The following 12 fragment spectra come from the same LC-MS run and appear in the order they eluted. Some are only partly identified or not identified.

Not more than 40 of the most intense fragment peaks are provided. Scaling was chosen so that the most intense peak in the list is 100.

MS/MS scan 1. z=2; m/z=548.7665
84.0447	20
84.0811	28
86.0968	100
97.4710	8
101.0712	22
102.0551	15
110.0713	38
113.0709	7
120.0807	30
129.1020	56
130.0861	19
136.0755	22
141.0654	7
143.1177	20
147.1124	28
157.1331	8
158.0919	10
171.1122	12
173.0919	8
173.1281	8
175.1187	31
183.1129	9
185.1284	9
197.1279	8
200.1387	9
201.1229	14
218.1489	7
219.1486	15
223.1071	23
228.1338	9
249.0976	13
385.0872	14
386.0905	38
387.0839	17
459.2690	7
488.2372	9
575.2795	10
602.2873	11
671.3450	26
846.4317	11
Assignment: SYSALSEPSR
Posterior probability: 60%
Other candidates: anything else 40%
Peak annotations: 86.0968 L/I immonium | 175.1187 y(1) | 671.3450 y(6)-NH3 | 223.1071 a(2) | 136.0755 Y immonium | 84.0447 E-H2O immonium | 102.0551 E immonium | 846.4317 y(8) | 158.0919 y(1)-NH3 | 575.2795 y(5) | 488.2372 y(4)

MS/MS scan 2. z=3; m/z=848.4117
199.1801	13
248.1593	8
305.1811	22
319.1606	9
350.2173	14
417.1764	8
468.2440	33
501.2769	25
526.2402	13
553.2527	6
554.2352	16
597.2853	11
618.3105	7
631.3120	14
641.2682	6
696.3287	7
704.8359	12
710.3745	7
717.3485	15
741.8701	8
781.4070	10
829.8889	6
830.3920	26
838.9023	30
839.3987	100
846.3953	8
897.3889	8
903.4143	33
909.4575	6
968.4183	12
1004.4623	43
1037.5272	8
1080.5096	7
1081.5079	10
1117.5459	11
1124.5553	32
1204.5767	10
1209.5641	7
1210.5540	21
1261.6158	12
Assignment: no reliable match

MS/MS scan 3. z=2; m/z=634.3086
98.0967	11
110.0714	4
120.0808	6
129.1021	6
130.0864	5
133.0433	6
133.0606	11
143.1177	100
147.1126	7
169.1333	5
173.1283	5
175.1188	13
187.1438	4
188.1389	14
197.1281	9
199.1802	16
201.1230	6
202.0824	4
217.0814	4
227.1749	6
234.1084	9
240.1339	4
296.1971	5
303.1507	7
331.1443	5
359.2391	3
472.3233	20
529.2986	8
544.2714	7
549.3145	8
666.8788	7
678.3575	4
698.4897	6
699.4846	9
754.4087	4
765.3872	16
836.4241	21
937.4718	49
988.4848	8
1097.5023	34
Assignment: [Carbamidomethyl]-IC[Carbamidomethyl]TASENFLR
Posterior probability: 85%
Other candidates: anything else 15%
Mods: carbamidomethylation on the N-terminus and carbamidomethylation on C2
Mass error: -0.0 ppm
Backbone bonds with an ion: 7 of 9
Peak annotations: 143.1177 a(1) | 937.4718 y(8) | 1097.5023 y(9) | 836.4241 y(7) | 765.3872 y(6) | 175.1188 y(1) | 549.3145 y(4) | 303.1507 a(2) | 133.0433 C(cam) immonium | 120.0808 F immonium | 331.1443 b(2) | 217.0814 internal-SE | 678.3575 y(5)

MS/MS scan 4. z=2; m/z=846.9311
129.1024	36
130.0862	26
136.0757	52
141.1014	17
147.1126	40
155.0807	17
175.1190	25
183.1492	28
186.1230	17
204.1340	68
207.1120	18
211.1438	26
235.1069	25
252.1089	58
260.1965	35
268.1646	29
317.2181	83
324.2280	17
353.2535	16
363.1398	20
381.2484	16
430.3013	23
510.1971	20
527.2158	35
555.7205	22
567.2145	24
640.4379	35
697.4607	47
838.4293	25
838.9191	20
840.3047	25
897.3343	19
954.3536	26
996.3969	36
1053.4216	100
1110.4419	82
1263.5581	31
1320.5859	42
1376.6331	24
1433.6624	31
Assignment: HNEETGDNVGPLIIK[Carbamidomethyl]
Posterior probability: 30%
Other candidates: HNEETGD[Carbamidomethyl]NVGPLIIK 5%; anything else 65%
The site of the modification is ambiguous.
Peak annotations, assuming the first: 1053.4216 b(10) | 317.2181 y(2) | 204.1340 y(1) | 252.1089 b(2) | 697.4607 y(6) | 996.3969 b(9) | 527.2158 b(10) 2+ | 640.4379 y(5) | 1263.5581 b(12) | 268.1646 internal-GPL | 183.1492 internal-PL-CO | 211.1438 internal-PL | 1376.6331 b(13) | 430.3013 y(3) | 363.1398 b(3)-H2O | 510.1971 b(4) | 897.3343 b(8) | 155.0807 internal-GP | 324.2280 internal-PLI | 186.1230 y(1)-H2O | 381.2484 internal-GPLI

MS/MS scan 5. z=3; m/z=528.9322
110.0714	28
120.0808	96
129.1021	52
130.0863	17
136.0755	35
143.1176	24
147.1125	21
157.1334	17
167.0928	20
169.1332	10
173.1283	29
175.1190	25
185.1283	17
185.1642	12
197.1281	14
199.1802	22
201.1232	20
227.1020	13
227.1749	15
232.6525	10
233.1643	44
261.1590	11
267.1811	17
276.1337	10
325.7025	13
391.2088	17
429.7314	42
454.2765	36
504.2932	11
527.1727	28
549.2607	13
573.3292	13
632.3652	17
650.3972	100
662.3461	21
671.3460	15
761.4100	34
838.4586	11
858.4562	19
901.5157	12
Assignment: LFQEDNGMPVH[Carbamidomethyl]LK
Posterior probability: 40%
Other candidates: anything else 60%
Peak annotations: 650.3972 y(5) | 120.0808 F immonium | 129.1021 y(1)-H2O | 233.1643 a(2) | 454.2765 y(3) | 110.0714 H immonium | 147.1125 y(1) | 391.2088 internal-PVH[Carbamidomethyl] | 130.0863 y(1)-NH3 | 325.7025 y(5) 2+ | 838.4586 y(7) | 261.1590 b(2) | 504.2932 internal-PVH[Carbamidomethyl]L

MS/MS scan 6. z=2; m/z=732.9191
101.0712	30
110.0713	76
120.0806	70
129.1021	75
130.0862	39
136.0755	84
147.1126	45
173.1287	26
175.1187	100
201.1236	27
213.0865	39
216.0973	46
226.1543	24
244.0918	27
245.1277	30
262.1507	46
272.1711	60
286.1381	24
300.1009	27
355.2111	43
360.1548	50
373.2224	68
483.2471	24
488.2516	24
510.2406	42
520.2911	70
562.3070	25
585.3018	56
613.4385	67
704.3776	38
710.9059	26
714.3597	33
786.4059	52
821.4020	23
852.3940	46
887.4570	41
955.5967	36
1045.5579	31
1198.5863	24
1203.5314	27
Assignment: TRHN[Deamidated]NLDLVIIR
Posterior probability: 65%
Other candidates: anything else 35%
Peak annotations: 175.1187 y(1) | 110.0713 H immonium | 613.4385 y(5) | 852.3940 b(7) | 510.2406 b(4) | 955.5967 y(8) | 483.2471 b(8) 2+

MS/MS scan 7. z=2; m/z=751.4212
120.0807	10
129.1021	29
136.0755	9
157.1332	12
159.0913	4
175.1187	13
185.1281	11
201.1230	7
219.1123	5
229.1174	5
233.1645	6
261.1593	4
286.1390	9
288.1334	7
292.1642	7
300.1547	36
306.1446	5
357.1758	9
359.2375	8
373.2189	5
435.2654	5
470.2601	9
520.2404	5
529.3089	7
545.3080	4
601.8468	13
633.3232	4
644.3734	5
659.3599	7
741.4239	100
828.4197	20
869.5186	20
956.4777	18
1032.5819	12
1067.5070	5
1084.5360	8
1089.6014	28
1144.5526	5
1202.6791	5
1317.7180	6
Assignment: ALDLGYKPGVEAIR
Posterior probability: 99%
Mods: none
Mass error: -1.5 ppm
Backbone bonds with an ion: 9 of 13
Peak annotations: 741.4239 y(7) | 300.1547 b(3) | 1089.6014 y(10) | 869.5186 y(8) | 175.1187 y(1) | 601.8468 y(11) 2+ | 1032.5819 y(9) | 157.1332 a(2) | 185.1281 b(2) | 470.2601 b(5) | 357.1758 internal-GVEA | 286.1390 internal-DLG | 136.0755 Y immonium | 359.2375 y(3) | 201.1230 internal-LD-CO | 292.1642 internal-YK | 659.3599 y(12) 2+ | 1317.7180 y(12) | 644.3734 y(6) | 1202.6791 y(11) | 435.2654 y(8) 2+ | 229.1174 internal-LD | 633.3232 b(6) | 545.3080 y(10) 2+

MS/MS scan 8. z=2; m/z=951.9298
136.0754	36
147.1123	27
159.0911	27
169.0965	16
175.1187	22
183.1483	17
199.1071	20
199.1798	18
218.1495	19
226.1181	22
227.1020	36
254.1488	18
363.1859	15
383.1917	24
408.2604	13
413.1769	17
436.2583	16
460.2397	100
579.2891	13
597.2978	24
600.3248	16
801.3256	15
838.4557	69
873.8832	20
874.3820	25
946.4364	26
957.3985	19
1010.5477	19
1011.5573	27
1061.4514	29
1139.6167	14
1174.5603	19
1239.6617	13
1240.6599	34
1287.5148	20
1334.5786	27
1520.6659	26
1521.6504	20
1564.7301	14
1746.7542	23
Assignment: [Carbamidomethyl]-VPEWC[Carbamidomethyl]LDYWHPSEK
Posterior probability: 85%
Other candidates: anything else 15%
Mods: carbamidomethylation on the N-terminus and carbamidomethylation on C5
Mass error: +2.3 ppm
Backbone bonds with an ion: 10 of 13
Peak annotations: 460.2397 y(4) | 227.1020 internal-PE | 136.0754 Y immonium | 159.0911 W immonium | 1334.5786 y(10) | 147.1123 y(1) | 1520.6659 y(11) | 946.4364 y(7) | 874.3820 y(13) 2+ iso1 | 383.1917 b(3) | 597.2978 y(5) | 1746.7542 y(13) | 199.1071 internal-PE-CO | 873.8832 y(13) 2+ | 1174.5603 y(9) | 254.1488 b(2) | 801.3256 internal-PEWC[Carbamidomethyl]LD | 363.1859 y(3) | 579.2891 y(5)-H2O

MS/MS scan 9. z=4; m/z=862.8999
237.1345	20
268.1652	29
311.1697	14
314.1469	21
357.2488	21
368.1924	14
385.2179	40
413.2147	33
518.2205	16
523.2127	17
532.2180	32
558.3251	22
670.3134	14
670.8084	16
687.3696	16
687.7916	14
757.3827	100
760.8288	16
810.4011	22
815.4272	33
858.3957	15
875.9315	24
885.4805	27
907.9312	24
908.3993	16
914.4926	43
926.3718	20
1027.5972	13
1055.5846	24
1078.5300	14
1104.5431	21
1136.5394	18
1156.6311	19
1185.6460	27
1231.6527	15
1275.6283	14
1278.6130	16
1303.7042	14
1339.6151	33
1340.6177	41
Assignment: EGSSHNWQHITDQIGM[Oxidation]FC[Carbamidomethyl]FTGLKPEQVER via the M+1 peak
Posterior probability: 90%
Mods: oxidation on M16 and carbamidomethylation on C18
Backbone bonds with an ion: 10 of 28
Peak annotations: 757.3827 y(6) | 385.2179 y(3)-H2O | 532.2180 b(9) 2+ | 885.4805 y(7) | 1055.5846 y(9) | 875.9315 y(15)-CH4SO 2+ | 907.9312 y(15) 2+ | 1104.5431 y(19)-CH4SO 2+ | 926.3718 b(8) | 1156.6311 y(10) | 1136.5394 y(19) 2+ | 523.2127 b(9)-H2O 2+ | 760.8288 b(13) 2+ | 858.3957 precursor-NH3 4+ | 1303.7042 y(11) | 687.7916 b(12)-H2O 2+

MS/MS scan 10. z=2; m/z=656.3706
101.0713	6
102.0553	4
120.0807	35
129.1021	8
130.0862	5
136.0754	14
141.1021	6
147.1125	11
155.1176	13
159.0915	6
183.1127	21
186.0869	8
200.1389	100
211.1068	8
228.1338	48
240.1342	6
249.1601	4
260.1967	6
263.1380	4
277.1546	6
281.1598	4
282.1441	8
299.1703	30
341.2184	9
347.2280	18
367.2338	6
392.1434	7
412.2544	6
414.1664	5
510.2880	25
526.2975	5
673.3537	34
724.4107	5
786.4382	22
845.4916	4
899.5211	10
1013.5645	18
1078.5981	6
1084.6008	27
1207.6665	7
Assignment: NLAAPAEGQTVLK
Posterior probability: 50%
Other candidates: anything else 50%
Peak annotations: 200.1389 a(2) | 228.1338 b(2) | 299.1703 b(3) | 1084.6008 y(11) | 1013.5645 y(10) | 147.1125 y(1) | 129.1021 y(1)-H2O | 186.0869 internal-GQ | 211.1068 b(2)-NH3 | 282.1441 b(3)-NH3 | 260.1967 y(2) | 240.1342 internal-AAP | 101.0713 Q immonium | 130.0862 y(1)-NH3 | 281.1598 b(3)-H2O | 102.0553 E immonium

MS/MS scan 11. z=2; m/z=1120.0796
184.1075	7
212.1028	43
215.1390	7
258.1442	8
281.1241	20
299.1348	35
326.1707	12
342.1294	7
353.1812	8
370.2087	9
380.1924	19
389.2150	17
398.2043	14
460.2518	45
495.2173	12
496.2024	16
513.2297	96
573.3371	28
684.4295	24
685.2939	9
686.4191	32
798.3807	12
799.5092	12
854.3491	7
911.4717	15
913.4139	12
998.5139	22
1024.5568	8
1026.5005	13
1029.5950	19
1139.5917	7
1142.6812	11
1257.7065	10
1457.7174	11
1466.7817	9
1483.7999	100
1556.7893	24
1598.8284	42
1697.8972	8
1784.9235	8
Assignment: LEPNSVDPEN[Deamidated]ITEILIANQK via the M+1 peak
Posterior probability: 90%
Mods: deamidation on N10
Backbone bonds with an ion: 13 of 19
Peak annotations: 1483.7999 y(13) | 513.2297 internal-PNSVD | 460.2518 y(4) | 212.1028 internal-PN | 1598.8284 y(14) | 299.1348 internal-PNS | 686.4191 y(6) | 573.3371 y(5) | 998.5139 y(18) 2+ | 281.1241 internal-PNS-H2O | 1029.5950 y(9) | 389.2150 y(3) | 398.2043 internal-PNSV | 799.5092 y(7) | 1142.6812 y(10) | 1257.7065 y(11) | 1466.7817 y(13)-NH3 | 258.1442 y(2)-NH3 | 1697.8972 y(15) | 1784.9235 y(16) | 215.1390 a(2) | 342.1294 internal-DPE | 184.1075 internal-PN-CO

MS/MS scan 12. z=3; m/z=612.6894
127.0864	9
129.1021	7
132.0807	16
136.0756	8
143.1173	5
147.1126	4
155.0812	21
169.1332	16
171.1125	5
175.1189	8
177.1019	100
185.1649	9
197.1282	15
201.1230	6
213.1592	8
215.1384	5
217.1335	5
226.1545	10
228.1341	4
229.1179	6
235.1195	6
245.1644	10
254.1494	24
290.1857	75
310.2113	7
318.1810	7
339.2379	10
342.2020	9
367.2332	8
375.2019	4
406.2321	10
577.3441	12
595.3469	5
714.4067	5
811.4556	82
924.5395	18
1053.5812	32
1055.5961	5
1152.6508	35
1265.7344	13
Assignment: [Carbamidomethyl]-FLGPVIVEIPHFAALR
Posterior probability: 65%
Other candidates: anything else 35%
Peak annotations: 177.1019 a(1) | 811.4556 y(7) | 290.1857 a(2) | 1152.6508 y(10) | 1053.5812 y(9) | 254.1494 internal-GPV | 155.0812 internal-GP | 924.5395 y(8) | 169.1332 internal-PV-CO | 197.1282 internal-PV | 1265.7344 y(11) | 577.3441 y(5) | 406.2321 y(7) 2+ | 342.2020 internal-IVE | 185.1649 internal-VI-CO | 127.0864 internal-GP-CO | 367.2332 internal-LGPV | 213.1592 internal-VI | 175.1189 y(1) | 310.2113 internal-PVI | 318.1810 b(2) | 235.1195 internal-PH | 229.1179 internal-VE | 201.1230 internal-VE-CO | 714.4067 y(6) | 143.1173 internal-LG-CO | 171.1125 internal-LG | 375.2019 b(3)

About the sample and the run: The sample is from Mus musculus. enzyme=trypsin. Fragmentation: HCD; instrument: Q Exactive Plus.